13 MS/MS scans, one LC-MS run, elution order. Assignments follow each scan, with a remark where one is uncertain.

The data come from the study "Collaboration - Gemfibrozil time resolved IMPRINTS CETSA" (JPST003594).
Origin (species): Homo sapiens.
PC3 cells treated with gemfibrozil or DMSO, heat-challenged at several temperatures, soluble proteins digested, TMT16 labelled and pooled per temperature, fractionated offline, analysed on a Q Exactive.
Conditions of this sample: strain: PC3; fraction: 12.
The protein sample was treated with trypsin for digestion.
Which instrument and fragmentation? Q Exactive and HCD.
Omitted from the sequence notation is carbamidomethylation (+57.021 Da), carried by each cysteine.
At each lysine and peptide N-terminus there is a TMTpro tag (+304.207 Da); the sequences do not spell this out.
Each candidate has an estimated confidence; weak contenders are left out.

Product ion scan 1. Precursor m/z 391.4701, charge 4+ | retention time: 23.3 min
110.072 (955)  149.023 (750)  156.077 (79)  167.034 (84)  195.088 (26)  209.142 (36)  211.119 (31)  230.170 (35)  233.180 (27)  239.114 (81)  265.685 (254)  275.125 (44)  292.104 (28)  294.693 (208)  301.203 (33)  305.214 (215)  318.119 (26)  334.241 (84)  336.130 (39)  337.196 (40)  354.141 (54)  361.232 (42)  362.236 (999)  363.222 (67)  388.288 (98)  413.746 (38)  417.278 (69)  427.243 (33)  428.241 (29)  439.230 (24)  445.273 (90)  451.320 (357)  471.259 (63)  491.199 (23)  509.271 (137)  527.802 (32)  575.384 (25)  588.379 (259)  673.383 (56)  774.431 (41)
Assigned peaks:
| m/z | ion |
|---|---|
| 110.072 | imm. H |
| 211.119 | int. TH-CO |
| 239.114 | int. TH |
| 275.125 | int. HH |
| 294.693 | y2++ |
| 305.214 | tag ion |
| 334.241 | a1+ |
| 336.130 | int. DTH-H2O |
| 354.141 | int. DTH |
| 362.236 | b1+ |
| 363.222 | y3++ |
| 413.746 | y4++ |
| 445.273 | b2-CH4SO+ |
| 451.320 | y1+ |
| 471.259 | y5++ |
| 491.199 | int. DTHH |
| 509.271 | b2+ |
| 527.802 | y6++ |
| 588.379 | y2+ |
| 673.383 | b4-CH4SO+ |
| 774.431 | b5-CH4SO+ |
Candidate: GM[Oxidation]LDTHHK
Certainty: 99%
Runners-up: none found
Modified residues: oxidation on M2
Molecular formula: C55[13C]14H113N15[15N]4O19S
From protein: Eukaryotic translation initiation factor 5 (EIF5, P55010)
Precursor neutral mass: 1561.851 Da

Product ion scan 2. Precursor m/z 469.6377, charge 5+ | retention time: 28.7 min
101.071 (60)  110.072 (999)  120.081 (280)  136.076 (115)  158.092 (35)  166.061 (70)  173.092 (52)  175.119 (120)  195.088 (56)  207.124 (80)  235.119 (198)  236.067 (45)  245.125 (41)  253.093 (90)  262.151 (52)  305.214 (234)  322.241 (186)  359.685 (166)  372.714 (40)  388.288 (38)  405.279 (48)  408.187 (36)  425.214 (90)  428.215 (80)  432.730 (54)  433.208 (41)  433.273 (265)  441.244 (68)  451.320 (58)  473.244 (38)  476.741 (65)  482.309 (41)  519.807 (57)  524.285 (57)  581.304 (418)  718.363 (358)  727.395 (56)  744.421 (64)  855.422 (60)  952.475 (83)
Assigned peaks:
| m/z | ion |
|---|---|
| 101.071 | imm. Q |
| 110.072 | imm. H |
| 120.081 | imm. F |
| 136.076 | imm. Y |
| 158.092 | y1-NH3+ |
| 173.092 | int. AT |
| 175.119 | y1+ |
| 195.088 | int. HG |
| 207.124 | int. PH-CO |
| 235.119 | int. PH |
| 245.125 | y2-NH3+ |
| 253.093 | int. DH |
| 262.151 | y2+ |
| 305.214 | tag ion |
| 359.685 | y6++ |
| 405.279 | a1+ |
| 408.187 | y3-NH3+ |
| 425.214 | y3+ |
| 428.215 | y7++ |
| 433.273 | b1+ |
| 473.244 | b5++ |
| 476.741 | y8++ |
| 524.285 | y4+ |
| 581.304 | y5+ |
| 718.363 | y6+ |
| 744.421 | b4-CH4SO+ |
| 855.422 | y7+ |
| 952.475 | y8+ |
Candidate: QM[Oxidation]LDHFQATPHHGVYSR
Certainty: 99%
Runners-up: none found
Modified residues: oxidation on M2
Molecular formula: C97[13C]7H155N29[15N]2O29S
From protein: Dipeptidyl peptidase 9 (DPP9, Q86TI2)
Precursor neutral mass: 2343.152 Da

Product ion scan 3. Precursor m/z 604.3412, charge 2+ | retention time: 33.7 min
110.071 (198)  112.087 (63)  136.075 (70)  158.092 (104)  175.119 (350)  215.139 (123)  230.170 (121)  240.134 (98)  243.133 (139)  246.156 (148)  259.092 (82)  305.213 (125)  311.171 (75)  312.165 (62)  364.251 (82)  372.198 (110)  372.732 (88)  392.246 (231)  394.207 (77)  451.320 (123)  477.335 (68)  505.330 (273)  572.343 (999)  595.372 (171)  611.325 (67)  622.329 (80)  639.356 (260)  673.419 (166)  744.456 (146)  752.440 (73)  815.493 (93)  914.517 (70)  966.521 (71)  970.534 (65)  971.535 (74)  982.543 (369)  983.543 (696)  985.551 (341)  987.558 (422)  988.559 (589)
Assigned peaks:
| m/z | ion |
|---|---|
| 112.087 | imm. R-NH3 |
| 158.092 | y1-NH3+ |
| 175.119 | y1+ |
| 240.134 | int. PAA |
| 246.156 | y2+ |
| 305.213 | tag ion |
| 311.171 | int. PAAA |
| 364.251 | a1+ |
| 392.246 | b1+ |
| 477.335 | a2+ |
| 505.330 | b2+ |
| 572.343 | parent-CH4SO++ |
| 639.356 | y7-CH4SO+ |
| 673.419 | b4+ |
| 744.456 | b5+ |
| 752.440 | y8-CH4SO+ |
| 815.493 | b6+ |
Candidate: SLPAAAM[Oxidation]AR
Certainty: 99%
Runners-up: none found
Modified residues: oxidation on M7
Molecular formula: C45[13C]7H91N13[15N]2O15S
Precursor neutral mass: 1206.668 Da

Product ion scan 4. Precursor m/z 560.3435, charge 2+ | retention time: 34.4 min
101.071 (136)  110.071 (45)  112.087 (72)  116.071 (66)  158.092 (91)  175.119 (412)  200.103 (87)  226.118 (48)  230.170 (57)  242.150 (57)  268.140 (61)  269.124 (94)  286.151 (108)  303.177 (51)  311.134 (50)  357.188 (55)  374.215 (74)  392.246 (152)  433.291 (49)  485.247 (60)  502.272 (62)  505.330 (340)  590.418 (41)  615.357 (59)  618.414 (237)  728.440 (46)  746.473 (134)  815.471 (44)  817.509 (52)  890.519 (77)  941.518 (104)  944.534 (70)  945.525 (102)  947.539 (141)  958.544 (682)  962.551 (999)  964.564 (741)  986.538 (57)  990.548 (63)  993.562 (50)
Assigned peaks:
| m/z | ion |
|---|---|
| 101.071 | imm. Q |
| 112.087 | imm. R-NH3 |
| 158.092 | y1-NH3+ |
| 175.119 | y1+ |
| 357.188 | y3-NH3+ |
| 374.215 | y3+ |
| 392.246 | b1+ |
| 485.247 | y4-NH3+ |
| 502.272 | y4+ |
| 505.330 | b2+ |
| 590.418 | a3+ |
| 615.357 | y5+ |
| 618.414 | b3+ |
| 728.440 | y6+ |
| 746.473 | b4+ |
Candidate: SILQQAR
Certainty: 65%
Runners-up: SILQAQR (30%)
Precursor neutral mass: 1118.672 Da

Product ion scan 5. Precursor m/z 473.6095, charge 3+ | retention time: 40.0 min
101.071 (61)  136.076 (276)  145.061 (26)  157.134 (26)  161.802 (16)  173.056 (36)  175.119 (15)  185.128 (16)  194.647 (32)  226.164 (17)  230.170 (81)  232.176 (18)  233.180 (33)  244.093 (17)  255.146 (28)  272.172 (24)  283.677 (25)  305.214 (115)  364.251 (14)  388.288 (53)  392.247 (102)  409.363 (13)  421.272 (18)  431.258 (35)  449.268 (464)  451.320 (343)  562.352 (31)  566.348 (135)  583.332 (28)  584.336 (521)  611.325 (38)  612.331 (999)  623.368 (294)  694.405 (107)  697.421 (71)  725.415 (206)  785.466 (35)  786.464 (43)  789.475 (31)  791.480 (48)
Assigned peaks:
| m/z | ion |
|---|---|
| 136.076 | imm. Y |
| 145.061 | int. GD-CO |
| 157.134 | int. LA-CO |
| 173.056 | int. GD |
| 185.128 | int. LA |
| 226.164 | y1++ |
| 244.093 | int. AGD |
| 283.677 | y2++ |
| 305.214 | tag ion |
| 364.251 | a1+ |
| 392.247 | b1+ |
| 421.272 | a2+ |
| 431.258 | b2-H2O+ |
| 449.268 | b2+ |
| 451.320 | y1+ |
| 566.348 | y2+ |
| 584.336 | a3+ |
| 612.331 | b3+ |
| 623.368 | y3+ |
| 694.405 | y4+ |
| 697.421 | a4+ |
| 725.415 | b4+ |
| 789.475 | y5-H2O+ |
Candidate: SGYLAGDK
Certainty: 99%
Runners-up: none found
Modified residues: only the fixed ones
Molecular formula: C51[13C]14H105N11[15N]4O19
From protein: Moesin (MSN, P26038)
Precursor neutral mass: 1417.807 Da

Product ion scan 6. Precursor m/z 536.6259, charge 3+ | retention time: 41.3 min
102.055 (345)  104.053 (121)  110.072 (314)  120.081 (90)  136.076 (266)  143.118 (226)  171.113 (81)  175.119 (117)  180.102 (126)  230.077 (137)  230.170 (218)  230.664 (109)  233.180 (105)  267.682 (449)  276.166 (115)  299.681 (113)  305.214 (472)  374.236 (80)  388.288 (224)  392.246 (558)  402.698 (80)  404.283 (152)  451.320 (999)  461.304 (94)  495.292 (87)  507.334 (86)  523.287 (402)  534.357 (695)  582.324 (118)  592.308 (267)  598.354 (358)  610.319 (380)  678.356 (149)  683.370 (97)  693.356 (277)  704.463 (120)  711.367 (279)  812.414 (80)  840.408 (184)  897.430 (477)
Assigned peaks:
| m/z | ion |
|---|---|
| 102.055 | imm. E |
| 104.053 | imm. M |
| 143.118 | int. GL-CO |
| 171.113 | int. GL |
| 267.682 | y2-CH4SO++ |
| 299.681 | y2++ |
| 305.214 | tag ion |
| 392.246 | b1+ |
| 451.320 | y1+ |
| 495.292 | a2+ |
| 523.287 | b2+ |
| 534.357 | y2-CH4SO+ |
| 582.324 | a3+ |
| 592.308 | b3-H2O+ |
| 598.354 | y2+ |
| 610.319 | b3+ |
| 683.370 | a4+ |
| 693.356 | b4-H2O+ |
| 704.463 | y4-CH4SO+ |
| 711.367 | b4+ |
| 812.414 | a5+ |
| 840.408 | b5+ |
| 897.430 | b6+ |
Candidate: SMSTEGLM[Oxidation]K
Certainty: 99%
Runners-up: none found
Modified residues: oxidation on M8
Molecular formula: C55[13C]14H120N12[15N]4O22S2
From protein: Citrate synthase, mitochondrial (CS, O75390)
Precursor neutral mass: 1606.856 Da

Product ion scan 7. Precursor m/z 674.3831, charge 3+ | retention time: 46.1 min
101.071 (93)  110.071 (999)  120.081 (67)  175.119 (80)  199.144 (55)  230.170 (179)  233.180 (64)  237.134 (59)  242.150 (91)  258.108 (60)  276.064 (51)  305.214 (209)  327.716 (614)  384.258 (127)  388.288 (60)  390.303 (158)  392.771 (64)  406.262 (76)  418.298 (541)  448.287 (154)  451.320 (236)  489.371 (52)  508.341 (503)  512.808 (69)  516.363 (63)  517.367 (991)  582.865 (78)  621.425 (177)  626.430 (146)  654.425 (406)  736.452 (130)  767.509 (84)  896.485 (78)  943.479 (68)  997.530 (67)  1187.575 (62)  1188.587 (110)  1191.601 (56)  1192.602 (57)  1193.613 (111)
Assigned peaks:
| m/z | ion |
|---|---|
| 101.071 | imm. Q |
| 110.071 | imm. H |
| 237.134 | int. VH |
| 242.150 | int. LQ |
| 258.108 | int. QE |
| 276.064 | int. CD |
| 305.214 | tag ion |
| 327.716 | b3++ |
| 384.258 | b4++ |
| 390.303 | a1+ |
| 418.298 | b1+ |
| 448.287 | b5++ |
| 451.320 | y1+ |
| 489.371 | a2+ |
| 508.341 | y2+ |
| 512.808 | b6++ |
| 517.367 | b2+ |
| 621.425 | y3+ |
| 626.430 | a3+ |
| 654.425 | b3+ |
| 736.452 | y4+ |
| 767.509 | b4+ |
| 896.485 | y5+ |
| 997.530 | y6+ |
Candidate: IVHLQETCDLGK
Certainty: 99%
Runners-up: none found
Modified residues: only the fixed ones
Molecular formula: C76[13C]14H151N19[15N]4O26S
From protein: Neurolysin, mitochondrial (NLN, Q9BYT8)
Precursor neutral mass: 2020.127 Da

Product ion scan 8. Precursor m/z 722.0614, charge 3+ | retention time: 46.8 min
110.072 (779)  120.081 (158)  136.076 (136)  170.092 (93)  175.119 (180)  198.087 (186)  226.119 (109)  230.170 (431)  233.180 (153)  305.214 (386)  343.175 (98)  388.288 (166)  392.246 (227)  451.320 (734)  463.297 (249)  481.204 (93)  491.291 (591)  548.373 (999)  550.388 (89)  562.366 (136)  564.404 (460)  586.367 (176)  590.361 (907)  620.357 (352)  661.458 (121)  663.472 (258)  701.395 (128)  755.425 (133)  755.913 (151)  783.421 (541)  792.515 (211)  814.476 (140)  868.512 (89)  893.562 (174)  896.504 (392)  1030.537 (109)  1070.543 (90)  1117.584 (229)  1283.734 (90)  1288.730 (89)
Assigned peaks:
| m/z | ion |
|---|---|
| 110.072 | imm. H |
| 226.119 | int. PQ |
| 305.214 | tag ion |
| 451.320 | y1+ |
| 463.297 | a1+ |
| 491.291 | b1+ |
| 562.366 | a2+ |
| 564.404 | y2+ |
| 590.361 | b2+ |
| 663.472 | y3+ |
| 792.515 | y4+ |
| 893.562 | y5+ |
Candidate: WVPQM[Oxidation]GDHTEVLK
Certainty: 99%
Runners-up: none found
Modified residues: oxidation on M5
Molecular formula: C85[13C]14H156N20[15N]4O27S
From protein: Hydroxymethylglutaryl-CoA lyase, mitochondrial (HMGCL, P35914)
Precursor neutral mass: 2163.162 Da

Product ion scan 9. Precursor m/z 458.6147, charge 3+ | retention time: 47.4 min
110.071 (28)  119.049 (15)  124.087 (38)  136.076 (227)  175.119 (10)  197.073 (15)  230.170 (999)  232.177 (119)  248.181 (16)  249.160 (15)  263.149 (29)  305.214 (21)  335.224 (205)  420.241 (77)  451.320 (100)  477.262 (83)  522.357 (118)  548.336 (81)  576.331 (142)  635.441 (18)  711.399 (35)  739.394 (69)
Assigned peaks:
| m/z | ion |
|---|---|
| 136.076 | imm. Y |
| 305.214 | tag ion |
| 451.320 | y1+ |
| 522.357 | y2+ |
| 548.336 | a3+ |
| 576.331 | b3+ |
| 635.441 | y3+ |
| 711.399 | a4+ |
| 739.394 | b4+ |
Candidate: AAEYIAK
Certainty: 98%
Runners-up: none found
Modified residues: only the fixed ones
Molecular formula: C51[13C]14H106N10[15N]4O17
From protein: N-chimaerin (CHN1, P15882)
Precursor neutral mass: 1372.822 Da

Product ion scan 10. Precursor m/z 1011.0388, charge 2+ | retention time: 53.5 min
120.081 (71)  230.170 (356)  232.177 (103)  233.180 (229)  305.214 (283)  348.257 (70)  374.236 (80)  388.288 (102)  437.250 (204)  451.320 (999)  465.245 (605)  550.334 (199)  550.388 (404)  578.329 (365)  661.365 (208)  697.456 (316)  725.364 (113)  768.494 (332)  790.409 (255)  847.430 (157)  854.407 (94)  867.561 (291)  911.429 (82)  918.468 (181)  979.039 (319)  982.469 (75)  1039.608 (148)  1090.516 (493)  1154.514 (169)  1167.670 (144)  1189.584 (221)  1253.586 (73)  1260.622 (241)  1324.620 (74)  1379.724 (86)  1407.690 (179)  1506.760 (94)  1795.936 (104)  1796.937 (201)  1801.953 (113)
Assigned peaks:
| m/z | ion |
|---|---|
| 120.081 | imm. F |
| 305.214 | tag ion |
| 437.250 | a1+ |
| 451.320 | y1+ |
| 465.245 | b1+ |
| 550.334 | a2+ |
| 550.388 | y2+ |
| 578.329 | b2+ |
| 661.365 | b3-CH4SO+ |
| 697.456 | y3+ |
| 725.364 | b3+ |
| 768.494 | y4+ |
| 790.409 | b4-CH4SO+ |
| 847.430 | b5-CH4SO+ |
| 854.407 | b4+ |
| 867.561 | y5+ |
| 911.429 | b5+ |
| 918.468 | b6-CH4SO+ |
| 979.039 | parent-CH4SO++ |
| 982.469 | b6+ |
| 1039.608 | y7+ |
| 1090.516 | b8-CH4SO+ |
| 1154.514 | b8+ |
| 1167.670 | y9+ |
| 1189.584 | b9-CH4SO+ |
| 1253.586 | b9+ |
| 1260.622 | b10-CH4SO+ |
| 1324.620 | b10+ |
| 1407.690 | b11-CH4SO+ |
| 1506.760 | b12-CH4SO+ |
Candidate: CLM[Oxidation]EGAGDVAFVK
Certainty: 99%
Runners-up: none found
Modified residues: oxidation on M3
Molecular formula: C76[13C]14H147N17[15N]4O26S2
From protein: Serotransferrin (TF, Q29443)
Precursor neutral mass: 2020.063 Da

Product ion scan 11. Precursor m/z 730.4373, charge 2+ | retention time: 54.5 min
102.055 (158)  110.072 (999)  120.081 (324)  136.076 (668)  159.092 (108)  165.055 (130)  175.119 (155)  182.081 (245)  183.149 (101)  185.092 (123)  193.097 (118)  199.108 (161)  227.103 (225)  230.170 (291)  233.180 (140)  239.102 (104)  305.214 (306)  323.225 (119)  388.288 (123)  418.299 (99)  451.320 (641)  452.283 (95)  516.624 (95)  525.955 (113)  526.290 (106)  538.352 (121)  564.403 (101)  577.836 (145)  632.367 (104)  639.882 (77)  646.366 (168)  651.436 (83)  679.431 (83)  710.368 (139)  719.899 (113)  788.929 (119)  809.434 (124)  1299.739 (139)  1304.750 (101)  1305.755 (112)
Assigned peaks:
| m/z | ion |
|---|---|
| 102.055 | imm. E |
| 120.081 | imm. F |
| 305.214 | tag ion |
| 451.320 | y1+ |
| 452.283 | b1+ |
| 538.352 | y2+ |
| 651.436 | y3+ |
| 710.368 | b3+ |
| 809.434 | b4+ |
Candidate: FEEVLSK
Certainty: 75%
Runners-up: FEEVISK (25%)
Precursor neutral mass: 1458.860 Da

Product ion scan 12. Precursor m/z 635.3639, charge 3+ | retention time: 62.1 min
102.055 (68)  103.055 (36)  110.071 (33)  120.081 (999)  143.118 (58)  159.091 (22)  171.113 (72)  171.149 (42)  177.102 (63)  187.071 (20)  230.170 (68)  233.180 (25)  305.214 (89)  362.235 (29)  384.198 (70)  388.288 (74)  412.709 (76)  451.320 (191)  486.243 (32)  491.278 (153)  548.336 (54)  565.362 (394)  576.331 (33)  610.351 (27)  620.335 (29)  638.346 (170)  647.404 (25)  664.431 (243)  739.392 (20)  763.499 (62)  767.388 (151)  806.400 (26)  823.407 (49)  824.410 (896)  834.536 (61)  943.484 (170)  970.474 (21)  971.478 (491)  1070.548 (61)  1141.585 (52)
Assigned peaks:
| m/z | ion |
|---|---|
| 102.055 | imm. E |
| 120.081 | imm. F |
| 143.118 | int. VA-CO |
| 171.113 | int. VA |
| 187.071 | int. EG |
| 305.214 | tag ion |
| 362.235 | b1+ |
| 451.320 | y1+ |
| 491.278 | b2+ |
| 548.336 | y2-NH3+ |
| 565.362 | y2+ |
| 610.351 | a3+ |
| 620.335 | b3-H2O+ |
| 638.346 | b3+ |
| 647.404 | y3-NH3+ |
| 664.431 | y3+ |
| 739.392 | a4+ |
| 763.499 | y4+ |
| 767.388 | b4+ |
| 806.400 | b5-H2O+ |
| 824.410 | b5+ |
| 834.536 | y5+ |
| 943.484 | a6+ |
| 971.478 | b6+ |
| 1070.548 | b7+ |
| 1141.585 | b8+ |
Candidate: GEFEGFVAVVNK
Certainty: 99%
Runners-up: none found
Modified residues: only the fixed ones
Molecular formula: C76[13C]14H140N16[15N]4O24
From protein: Dipeptidyl peptidase 3 (DPP3, Q9NY33)
Precursor neutral mass: 1903.070 Da

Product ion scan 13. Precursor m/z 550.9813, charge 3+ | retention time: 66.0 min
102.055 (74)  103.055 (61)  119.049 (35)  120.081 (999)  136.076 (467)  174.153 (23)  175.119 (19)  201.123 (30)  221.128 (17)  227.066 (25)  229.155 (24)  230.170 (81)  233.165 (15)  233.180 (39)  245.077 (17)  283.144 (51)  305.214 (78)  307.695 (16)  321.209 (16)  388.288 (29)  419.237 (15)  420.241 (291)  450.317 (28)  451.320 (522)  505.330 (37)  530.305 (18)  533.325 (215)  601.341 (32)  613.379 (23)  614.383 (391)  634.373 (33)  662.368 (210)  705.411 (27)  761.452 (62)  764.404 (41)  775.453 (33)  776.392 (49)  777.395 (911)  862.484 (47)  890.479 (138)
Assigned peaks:
| m/z | ion |
|---|---|
| 102.055 | imm. E |
| 120.081 | imm. F |
| 136.076 | imm. Y |
| 227.066 | int. ED-H2O |
| 245.077 | int. ED |
| 305.214 | tag ion |
| 307.695 | y2++ |
| 420.241 | b1+ |
| 451.320 | y1+ |
| 505.330 | a2+ |
| 533.325 | b2+ |
| 614.383 | y2+ |
| 634.373 | a3+ |
| 662.368 | b3+ |
| 761.452 | y3+ |
| 777.395 | b4+ |
| 862.484 | a5+ |
| 890.479 | b5+ |
Candidate: DLEDLFYK
Certainty: 99%
Runners-up: none found
Modified residues: only the fixed ones
Molecular formula: C65[13C]14H121N11[15N]4O22
From protein: Serine/arginine-rich splicing factor 9 (SRSF9, Q13242)
Precursor neutral mass: 1649.922 Da